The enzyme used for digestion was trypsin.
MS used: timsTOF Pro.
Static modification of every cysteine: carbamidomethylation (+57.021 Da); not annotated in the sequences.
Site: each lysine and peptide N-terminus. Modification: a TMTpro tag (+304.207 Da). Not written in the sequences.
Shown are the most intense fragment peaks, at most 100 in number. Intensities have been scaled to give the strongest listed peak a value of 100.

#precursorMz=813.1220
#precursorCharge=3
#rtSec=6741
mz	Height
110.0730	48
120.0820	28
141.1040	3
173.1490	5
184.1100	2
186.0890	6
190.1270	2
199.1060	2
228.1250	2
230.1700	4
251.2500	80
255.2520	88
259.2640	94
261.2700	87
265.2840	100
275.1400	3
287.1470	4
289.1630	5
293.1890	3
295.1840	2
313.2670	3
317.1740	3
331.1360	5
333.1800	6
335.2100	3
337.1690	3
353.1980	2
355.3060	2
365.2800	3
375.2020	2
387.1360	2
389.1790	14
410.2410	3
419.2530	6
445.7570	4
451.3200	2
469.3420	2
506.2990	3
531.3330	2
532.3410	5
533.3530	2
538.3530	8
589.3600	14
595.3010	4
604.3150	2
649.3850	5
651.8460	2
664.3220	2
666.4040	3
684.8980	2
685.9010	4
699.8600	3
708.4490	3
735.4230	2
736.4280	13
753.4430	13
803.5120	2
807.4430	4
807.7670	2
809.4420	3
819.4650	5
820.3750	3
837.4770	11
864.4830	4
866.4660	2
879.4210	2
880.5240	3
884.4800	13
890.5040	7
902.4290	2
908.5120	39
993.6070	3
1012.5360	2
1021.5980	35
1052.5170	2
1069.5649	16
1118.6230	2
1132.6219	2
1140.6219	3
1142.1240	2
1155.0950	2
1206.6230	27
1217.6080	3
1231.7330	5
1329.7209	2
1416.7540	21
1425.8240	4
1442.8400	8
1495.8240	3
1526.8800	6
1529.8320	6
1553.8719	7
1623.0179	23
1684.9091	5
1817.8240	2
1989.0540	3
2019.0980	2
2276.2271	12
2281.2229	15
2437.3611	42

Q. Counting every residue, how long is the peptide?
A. 17 residues long.

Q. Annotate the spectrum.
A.
* 451.3200 = y1 +K
* 538.3530 = y2 +S
* 666.4040 = y3 +Q
* 753.4430 = y4 +S
* 884.4800 = y5 +M
* 1012.5360 = y6 +Q
* 1069.5649 = y7 +G
* 1206.6230 = y8 +H
* 1416.7540 = y10 +PL
* 1529.8320 = y11 +I
* 2019.0980 = y16
* 419.2530 = b1 +N
* 532.3410 = b2 +L
* 589.3600 = b3 +G
* 736.4280 = b4 +F
* 837.4770 = b5 +T
* 908.5120 = b6 +A
* 1021.5980 = b7 +I
* 1231.7330 = b9 +PL
* 684.8980 = b10^2 +H
* 1425.8240 = b11 +G
* 1553.8719 = b12 +Q
* 1684.9091 = b13 +M
* 649.3850 = y3-NH3
* 735.4230 = y4-H2O
* 866.4660 = y5-H2O
* 595.3010 = y8-NH3^2
* 651.8460 = y9-NH3^2
* 819.4650 = b5-H2O
* 890.5040 = b6-H2O
* 880.5240 = a6
* 993.6070 = a7
* 807.4430 = precursor-NH3^3
* 664.3220 = internal PLHGQM
* 110.0730 = H immonium
* 120.0820 = F immonium

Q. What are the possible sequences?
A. NLGFTAIPLHGQMSQSK
Probability: 0.99
Not ruled out: none found

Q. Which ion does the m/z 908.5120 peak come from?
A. The ion at m/z 908.5120 is b6, corresponding to the first 6 residues (NLGFTA), charge 1+.

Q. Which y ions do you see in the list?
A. y1, y2, y3, y4, y5, y6, y7, y8, y10, y11 and y16.

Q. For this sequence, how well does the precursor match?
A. Against the calculated m/z of 813.1221, the error is -0.1 ppm.

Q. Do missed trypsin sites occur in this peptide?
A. Missed sites: 0.